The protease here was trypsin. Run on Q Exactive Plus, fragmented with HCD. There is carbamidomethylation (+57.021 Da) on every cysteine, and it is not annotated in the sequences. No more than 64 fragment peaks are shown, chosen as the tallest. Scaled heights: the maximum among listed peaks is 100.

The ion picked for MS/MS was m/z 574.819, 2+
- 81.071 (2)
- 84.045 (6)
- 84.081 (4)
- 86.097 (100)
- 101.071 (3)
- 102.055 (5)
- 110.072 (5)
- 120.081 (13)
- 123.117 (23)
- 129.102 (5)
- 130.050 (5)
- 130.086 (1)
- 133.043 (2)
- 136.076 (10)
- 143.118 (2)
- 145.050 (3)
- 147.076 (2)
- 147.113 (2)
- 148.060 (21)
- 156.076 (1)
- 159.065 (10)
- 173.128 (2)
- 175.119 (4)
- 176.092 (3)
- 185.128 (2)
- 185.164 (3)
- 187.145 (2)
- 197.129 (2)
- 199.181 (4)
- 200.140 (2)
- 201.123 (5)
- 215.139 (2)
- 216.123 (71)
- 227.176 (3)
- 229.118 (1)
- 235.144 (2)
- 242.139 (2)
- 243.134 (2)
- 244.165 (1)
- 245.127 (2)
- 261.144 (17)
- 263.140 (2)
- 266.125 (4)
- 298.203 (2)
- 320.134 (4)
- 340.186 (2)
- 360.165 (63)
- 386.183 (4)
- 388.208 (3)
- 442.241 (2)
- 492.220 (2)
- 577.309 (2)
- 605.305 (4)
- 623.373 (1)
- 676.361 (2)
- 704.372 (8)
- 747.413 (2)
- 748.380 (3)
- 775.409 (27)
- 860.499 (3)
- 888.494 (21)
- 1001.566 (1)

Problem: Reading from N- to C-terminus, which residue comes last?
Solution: It is glutamate (E).

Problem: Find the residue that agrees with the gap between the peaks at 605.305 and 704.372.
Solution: That is a gap of 99.067, so it matches valine (V) (residue mass 99.068).

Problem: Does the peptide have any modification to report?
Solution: No, none to report.

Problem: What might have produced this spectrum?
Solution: AGHPELVALLE [near certain]

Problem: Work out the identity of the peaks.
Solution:
| m/z | ion |
|---|---|
| 84.05 | imm(E-H2O) |
| 86.10 | imm(L/I) |
| 101.07 | a2 |
| 102.06 | imm(E) |
| 110.07 | imm(H) |
| 130.05 | y1-H2O |
| 148.06 | y1 |
| 185.13 | internal-AL |
| 199.18 | internal-LL-CO |
| 227.18 | internal-LL |
| 243.13 | y2-H2O |
| 261.14 | y2 |
| 266.13 | b3 |
| 340.19 | internal-PEL |
| 388.21 | b8²⁺ |
| 492.22 | b5 |
| 577.31 | a6 |
| 605.31 | b6 |
| 623.37 | internal-PELVAL |
| 704.37 | b7 |
| 747.41 | a8 |
| 775.41 | b8 |
| 860.50 | a9 |
| 888.49 | b9 |

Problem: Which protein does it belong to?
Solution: Ankyrin repeat protein 1 (GL50803_0095192, A8B3S9, Giardia intestinalis), residues 1136 to 1146.

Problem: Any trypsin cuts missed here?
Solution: No missed sites.

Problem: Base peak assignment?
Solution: m/z 86.097, ion imm(L/I), the immonium ion of leucine or isoleucine.